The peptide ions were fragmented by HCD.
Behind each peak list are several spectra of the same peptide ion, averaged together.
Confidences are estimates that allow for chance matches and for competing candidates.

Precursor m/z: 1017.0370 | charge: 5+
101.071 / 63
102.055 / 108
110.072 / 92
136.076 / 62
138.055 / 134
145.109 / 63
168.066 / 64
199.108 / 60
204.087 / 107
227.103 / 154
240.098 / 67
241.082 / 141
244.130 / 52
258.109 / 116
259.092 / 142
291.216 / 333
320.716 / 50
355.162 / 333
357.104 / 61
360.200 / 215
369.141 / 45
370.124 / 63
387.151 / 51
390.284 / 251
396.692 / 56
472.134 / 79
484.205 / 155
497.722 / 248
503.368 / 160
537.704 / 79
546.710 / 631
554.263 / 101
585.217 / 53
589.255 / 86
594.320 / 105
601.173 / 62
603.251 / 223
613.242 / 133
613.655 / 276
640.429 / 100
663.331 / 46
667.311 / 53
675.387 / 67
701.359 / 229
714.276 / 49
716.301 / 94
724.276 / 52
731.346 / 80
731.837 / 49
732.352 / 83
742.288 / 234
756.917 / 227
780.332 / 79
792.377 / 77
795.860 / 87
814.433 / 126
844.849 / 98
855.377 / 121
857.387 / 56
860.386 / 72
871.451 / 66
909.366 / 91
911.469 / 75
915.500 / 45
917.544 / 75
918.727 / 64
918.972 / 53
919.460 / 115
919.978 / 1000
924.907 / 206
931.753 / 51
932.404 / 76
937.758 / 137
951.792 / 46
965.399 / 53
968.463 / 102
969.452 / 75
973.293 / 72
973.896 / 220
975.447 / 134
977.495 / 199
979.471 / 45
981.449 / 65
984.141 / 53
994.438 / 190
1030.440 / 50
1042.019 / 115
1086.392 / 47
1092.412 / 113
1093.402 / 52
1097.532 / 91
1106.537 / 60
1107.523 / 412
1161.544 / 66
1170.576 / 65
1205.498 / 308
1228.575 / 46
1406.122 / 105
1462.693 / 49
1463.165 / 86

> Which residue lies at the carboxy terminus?
Lysine, symbol K.

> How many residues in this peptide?
A total of 40 residues.

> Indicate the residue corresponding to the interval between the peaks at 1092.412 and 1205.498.
Spacing 113.086 -> leucine or isoleucine (L/I), residue mass 113.084.

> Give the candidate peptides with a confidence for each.
[iTRAQ4plex]-GSAPHS[Phospho]ESDIPEQEEEILGS[Phospho]DDDEQEDPNDYC[Carbamidomethyl]K[iTRAQ4plex]GGYHLVK[iTRAQ4plex] (fairly confident)

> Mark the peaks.
101.071 -> imm(Q), 102.055 -> imm(E), 110.072 -> imm(H), 136.076 -> imm(Y), 145.109 -> tag ion, 199.108 -> int. PE-CO, 227.103 -> int. PE, 240.098 -> int. EQ-H2O, 241.082 -> int. EE-H2O, 258.109 -> int. EQ, 259.092 -> int. EE, 291.216 -> y1, 320.716 -> y4^2, 355.162 -> int. PEQ, 360.200 -> b3, 369.141 -> int. EQE-H2O, 387.151 -> int. EQE, 390.284 -> y2, 396.692 -> b7-H3PO4^2, 484.205 -> int. PEQE, 497.722 -> b9-H3PO4^2, 503.368 -> y3, 537.704 -> b9-H2O^2, 546.710 -> b9^2, 554.263 -> b10-H3PO4^2, 594.320 -> b5, 603.251 -> b10^2, 613.242 -> int. PEQEE, 613.655 -> y13^3, 640.429 -> y4, 663.331 -> b6-H3PO4, 667.311 -> b12-H3PO4^2, 675.387 -> y9^2, 716.301 -> b12^2, 731.346 -> b13-H3PO4^2, 731.837 -> b13-H3PO4^2 M+1, 742.288 -> int. PEQEEE, 756.917 -> y10^2, 780.332 -> b13^2, 792.377 -> b7-H3PO4, 795.860 -> b14-H3PO4^2, 814.433 -> y11^2, 844.849 -> b14^2, 857.387 -> y19^3, 860.386 -> b15-H3PO4^2, 871.451 -> y12^2, 909.366 -> b15^2, 911.469 -> y13-NH3^2, 917.544 -> y7, 919.978 -> y13^2, 924.907 -> b16-H3PO4^2, 973.896 -> b16^2, 977.495 -> y14^2, 981.449 -> b17-H3PO4^2, 994.438 -> b9-H3PO4, 1030.440 -> b17^2, 1042.019 -> y15^2, 1092.412 -> b9, 1093.402 -> b9 M+1, 1097.532 -> y16-NH3^2, 1107.523 -> b10-H3PO4, 1170.576 -> y17^2, 1205.498 -> b10, 1406.122 -> y22-H3PO4^2

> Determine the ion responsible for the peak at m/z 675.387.
m/z 675.387 is assigned as y9^2, that is, the last 9 residues (CKGGYHLVK), charge 2+.

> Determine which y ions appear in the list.
y1, y2, y3, y4, y7, y9, y10, y11, y12, y13, y14, y15, y17 and y19.

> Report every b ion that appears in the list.
b3, b5, b9, b10, b12, b13, b14, b15, b16 and b17.

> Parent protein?
SRSF protein kinase 1 (Srpk1, O70551), residues 32 to 71.